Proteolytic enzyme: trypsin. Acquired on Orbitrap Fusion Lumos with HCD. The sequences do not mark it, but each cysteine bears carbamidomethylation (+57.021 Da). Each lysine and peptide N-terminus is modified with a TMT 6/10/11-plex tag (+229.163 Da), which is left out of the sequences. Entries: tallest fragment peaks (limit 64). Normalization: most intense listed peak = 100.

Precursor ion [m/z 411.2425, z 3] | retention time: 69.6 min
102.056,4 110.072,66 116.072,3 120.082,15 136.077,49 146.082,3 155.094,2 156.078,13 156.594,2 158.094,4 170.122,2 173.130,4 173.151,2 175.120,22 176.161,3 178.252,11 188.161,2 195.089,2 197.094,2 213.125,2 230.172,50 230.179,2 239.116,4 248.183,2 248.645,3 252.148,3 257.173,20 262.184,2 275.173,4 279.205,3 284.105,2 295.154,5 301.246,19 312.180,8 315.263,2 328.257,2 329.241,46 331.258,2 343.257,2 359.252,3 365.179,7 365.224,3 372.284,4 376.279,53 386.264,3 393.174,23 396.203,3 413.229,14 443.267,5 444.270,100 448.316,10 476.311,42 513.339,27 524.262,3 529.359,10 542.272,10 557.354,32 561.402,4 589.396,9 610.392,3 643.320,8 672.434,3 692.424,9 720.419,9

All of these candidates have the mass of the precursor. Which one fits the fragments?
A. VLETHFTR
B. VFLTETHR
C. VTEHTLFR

(B)
How many b and y ions match? 2 for A, 9 for B and 2 for C.

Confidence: 99%
Ions assigned:
102.056	immonium E
110.072	immonium H
120.082	immonium F
156.594	y2^2
158.094	y1-NH3
175.120	y1
230.172	whole tag
295.154	y2-NH3
301.246	a1
312.180	y2
329.241	b1
396.203	y3-NH3
413.229	y3
448.316	a2
476.311	b2
524.262	y4-H2O
542.272	y4
561.402	a3
589.396	b3
643.320	y5
672.434	b4-H2O